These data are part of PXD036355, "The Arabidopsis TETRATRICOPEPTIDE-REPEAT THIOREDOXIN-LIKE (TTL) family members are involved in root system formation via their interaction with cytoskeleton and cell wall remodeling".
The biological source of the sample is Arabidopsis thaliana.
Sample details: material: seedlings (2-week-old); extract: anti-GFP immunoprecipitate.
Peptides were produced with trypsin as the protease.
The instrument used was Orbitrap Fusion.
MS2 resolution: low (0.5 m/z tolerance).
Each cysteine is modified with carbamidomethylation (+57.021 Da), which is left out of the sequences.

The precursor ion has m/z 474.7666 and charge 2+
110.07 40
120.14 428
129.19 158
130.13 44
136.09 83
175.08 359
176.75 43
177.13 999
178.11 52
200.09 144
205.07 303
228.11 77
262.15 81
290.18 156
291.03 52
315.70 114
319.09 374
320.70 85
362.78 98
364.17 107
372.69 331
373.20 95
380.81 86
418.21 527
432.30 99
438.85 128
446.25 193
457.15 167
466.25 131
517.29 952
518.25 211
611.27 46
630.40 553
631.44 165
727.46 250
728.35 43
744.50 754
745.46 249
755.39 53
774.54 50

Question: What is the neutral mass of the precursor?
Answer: 947.519 Da, from (m/z − 1.00728) × 2.

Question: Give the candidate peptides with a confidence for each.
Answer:
1) GFNLVKDR (confidence 99%)

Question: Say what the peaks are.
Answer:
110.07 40 ?
120.14 428 Imm-F
129.19 158 ?
130.13 44 ?
136.09 83 ?
175.08 359 y1
176.75 43 ?
177.13 999 a2
178.11 52 ?
200.09 144 ?
205.07 303 b2
228.11 77 ?
262.15 81 ?
290.18 156 y2
291.03 52 ?
315.70 114 y5 2+
319.09 374 b3
320.70 85 ?
362.78 98 ?
364.17 107 ?
372.69 331 y6 2+
373.20 95 ?
380.81 86 ?
418.21 527 y3
432.30 99 b4
438.85 128 ?
446.25 193 y7 2+
457.15 167 ?
466.25 131 ?
517.29 952 y4
518.25 211 y4 iso1
611.27 46 ?
630.40 553 y5
631.44 165 y5 iso1
727.46 250 y6-NH3
728.35 43 y6-NH3 iso1
744.50 754 y6
745.46 249 y6 iso1
755.39 53 ?
774.54 50 b7

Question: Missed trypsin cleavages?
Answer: 1 in total, after K6.